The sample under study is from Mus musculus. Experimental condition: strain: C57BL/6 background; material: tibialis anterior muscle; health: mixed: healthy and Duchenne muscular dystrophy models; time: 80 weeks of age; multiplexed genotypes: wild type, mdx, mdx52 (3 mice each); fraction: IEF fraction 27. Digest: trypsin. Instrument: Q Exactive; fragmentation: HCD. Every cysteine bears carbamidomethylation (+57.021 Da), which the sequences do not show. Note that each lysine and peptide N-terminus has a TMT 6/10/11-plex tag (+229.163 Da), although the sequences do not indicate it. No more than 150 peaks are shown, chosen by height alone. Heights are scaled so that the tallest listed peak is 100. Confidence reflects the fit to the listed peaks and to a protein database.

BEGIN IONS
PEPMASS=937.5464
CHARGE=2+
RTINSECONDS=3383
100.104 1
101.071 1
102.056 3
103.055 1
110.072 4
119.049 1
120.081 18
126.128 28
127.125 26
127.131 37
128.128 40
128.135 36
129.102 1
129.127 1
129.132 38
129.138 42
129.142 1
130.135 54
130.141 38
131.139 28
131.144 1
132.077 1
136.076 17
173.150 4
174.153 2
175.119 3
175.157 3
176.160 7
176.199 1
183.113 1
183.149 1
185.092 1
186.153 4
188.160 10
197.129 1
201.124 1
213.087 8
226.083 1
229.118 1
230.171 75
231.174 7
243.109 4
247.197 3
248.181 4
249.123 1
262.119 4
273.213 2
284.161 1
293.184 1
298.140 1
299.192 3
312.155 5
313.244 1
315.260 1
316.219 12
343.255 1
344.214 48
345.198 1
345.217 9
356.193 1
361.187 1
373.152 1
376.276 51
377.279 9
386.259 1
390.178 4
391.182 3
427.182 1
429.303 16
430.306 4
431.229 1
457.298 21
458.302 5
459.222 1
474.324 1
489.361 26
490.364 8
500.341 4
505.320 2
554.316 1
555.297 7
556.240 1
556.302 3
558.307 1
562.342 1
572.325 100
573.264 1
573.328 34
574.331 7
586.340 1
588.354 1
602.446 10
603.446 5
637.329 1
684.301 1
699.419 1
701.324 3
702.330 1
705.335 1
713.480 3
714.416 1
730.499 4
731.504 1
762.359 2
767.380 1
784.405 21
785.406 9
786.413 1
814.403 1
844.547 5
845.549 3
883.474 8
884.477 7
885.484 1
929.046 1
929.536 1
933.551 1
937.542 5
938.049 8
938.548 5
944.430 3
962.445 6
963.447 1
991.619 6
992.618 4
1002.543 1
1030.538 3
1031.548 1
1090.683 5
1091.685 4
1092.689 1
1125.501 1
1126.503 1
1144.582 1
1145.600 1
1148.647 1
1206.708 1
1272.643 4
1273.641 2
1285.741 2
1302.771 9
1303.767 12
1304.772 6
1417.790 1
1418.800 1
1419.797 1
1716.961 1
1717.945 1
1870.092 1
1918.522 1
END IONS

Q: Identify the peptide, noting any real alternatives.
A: NLDPDVFNQIIK (0.99)

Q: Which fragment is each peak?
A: y1+ (376.276) | y2+ (489.361) | y3+ (602.446) | y4+ (730.499) | y5+ (844.547) | y6+ (991.619) | y7+ (1090.683) | y9+ (1302.771) | y10+ (1417.790) | b1+ (344.214) | b2+ (457.298) | b3+ (572.325) | b5+ (784.405) | b6+ (883.474) | b7+ (1030.538) | b8+ (1144.582) | b9+ (1272.643) | y4-NH3+ (713.480) | y9-NH3+ (1285.741) | b3-H2O+ (554.316) | b3-NH3+ (555.297) | b5-NH3+ (767.380) | a1+ (316.219) | a2+ (429.303) | a7+ (1002.543) | parent++ (937.542) | int. DP-CO (185.092) | int. LD-CO (201.124) | int. DP (213.087) | int. LD (229.118) | int. NQ (243.109) | int. FN (262.119) | int. PDV (312.155) | int. NQI (356.193) | int. VFN (361.187) | int. FNQ (390.178) | int. DPDV (427.182) | int. PDVF (459.222) | int. PDVFN (573.264) | int. PDVFNQ (701.324) | imm Q (101.071) | imm F (120.081) | intact tag (230.171) | reporter (126.128) | reporter (127.125) | reporter (127.131) | reporter (128.128) | reporter (128.135) | reporter (129.127) | reporter (129.132) | reporter (129.138) | reporter (129.142) | reporter (130.135) | reporter (130.141) | reporter (131.139) | reporter (131.144) | intact tag isotope (231.174) | b1+ isotope (345.217) | y1+ isotope (377.279) | a2+ isotope (430.306) | b2+ isotope (458.302) | y2+ isotope (490.364) | b3-NH3+ isotope (556.302) | b3+ isotope (573.328) | b3+ 2nd isotope (574.331) | y3+ isotope (603.446) | int. PDVFNQ isotope (702.330) | y4+ isotope (731.504) | b5+ isotope (785.406) | b5+ 2nd isotope (786.413) | y5+ isotope (845.549) | b6+ isotope (884.477) | b6+ 2nd isotope (885.484) | parent++ isotope (938.049) | parent++ 2nd isotope (938.548) | y6+ isotope (992.618) | b7+ isotope (1031.548) | y7+ isotope (1091.685) | y7+ 2nd isotope (1092.689) | b9+ isotope (1273.641) | y9+ isotope (1303.767) | y9+ 2nd isotope (1304.772) | y10+ isotope (1418.800) | y10+ 2nd isotope (1419.797)

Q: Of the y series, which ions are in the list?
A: y1, y2, y3, y4, y5, y6, y7, y9 and y10.

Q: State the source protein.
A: RNA polymerase II-associated protein 3 (Rpap3, Q9D706), residues 580 to 591.

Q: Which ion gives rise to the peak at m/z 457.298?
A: You are looking at b2+ at m/z 457.298, which corresponds to the first 2 residues (NL), charge 1+.

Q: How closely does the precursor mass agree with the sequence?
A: From the calculated m/z, 937.5430, an error of +3.6 ppm follows.